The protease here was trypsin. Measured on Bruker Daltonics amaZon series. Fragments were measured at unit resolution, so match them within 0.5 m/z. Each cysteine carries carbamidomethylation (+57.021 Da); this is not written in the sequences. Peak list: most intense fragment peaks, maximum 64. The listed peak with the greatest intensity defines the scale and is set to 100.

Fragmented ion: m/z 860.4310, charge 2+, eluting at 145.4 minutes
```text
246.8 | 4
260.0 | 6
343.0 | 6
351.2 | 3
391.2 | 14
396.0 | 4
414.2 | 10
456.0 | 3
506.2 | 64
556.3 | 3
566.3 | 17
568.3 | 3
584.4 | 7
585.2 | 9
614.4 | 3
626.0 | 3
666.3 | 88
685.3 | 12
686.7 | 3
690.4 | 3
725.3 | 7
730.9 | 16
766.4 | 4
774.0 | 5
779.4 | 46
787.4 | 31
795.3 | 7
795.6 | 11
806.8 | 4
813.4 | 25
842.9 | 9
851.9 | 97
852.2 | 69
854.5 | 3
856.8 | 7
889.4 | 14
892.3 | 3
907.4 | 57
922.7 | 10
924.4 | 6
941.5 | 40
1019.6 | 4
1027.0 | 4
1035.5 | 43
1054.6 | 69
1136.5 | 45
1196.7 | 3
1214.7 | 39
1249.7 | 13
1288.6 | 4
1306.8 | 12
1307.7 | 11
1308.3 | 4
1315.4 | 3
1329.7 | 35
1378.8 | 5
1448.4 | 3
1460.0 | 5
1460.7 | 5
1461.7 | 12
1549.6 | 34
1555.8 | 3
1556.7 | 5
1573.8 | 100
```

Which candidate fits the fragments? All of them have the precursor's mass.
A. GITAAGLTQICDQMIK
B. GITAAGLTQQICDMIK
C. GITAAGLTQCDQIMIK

The peptide is GITAAGLTQQICDMIK (B). b and y ions with a match: 19 for A, 25 for B and 19 for C.

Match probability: 99%
Explained peaks: 391.2 is y3; 506.2 is y4; 666.3 is y5; 779.4 is y6; 907.4 is y7; 1035.5 is y8; 1136.5 is y9; 1249.7 is y10; 1306.8 is y11; 414.2 is b5; 584.4 is b7; 685.3 is b8; 813.4 is b9; 941.5 is b10; 1054.6 is b11; 1214.7 is b12; 1329.7 is b13; 1460.7 is b14; 1573.8 is b15; 889.4 is y7-H2O; 1288.6 is y11-H2O; 766.4 is y14-H2O^2+; 566.3 is b7-H2O; 795.3 is b9-H2O; 924.4 is b10-NH3; 1196.7 is b12-H2O; 1555.8 is b15-H2O; 1556.7 is b15-NH3; 556.3 is a7; 851.9 is p-H2O^2+; 852.2 is p-NH3^2+; 1307.7 is y11 M+1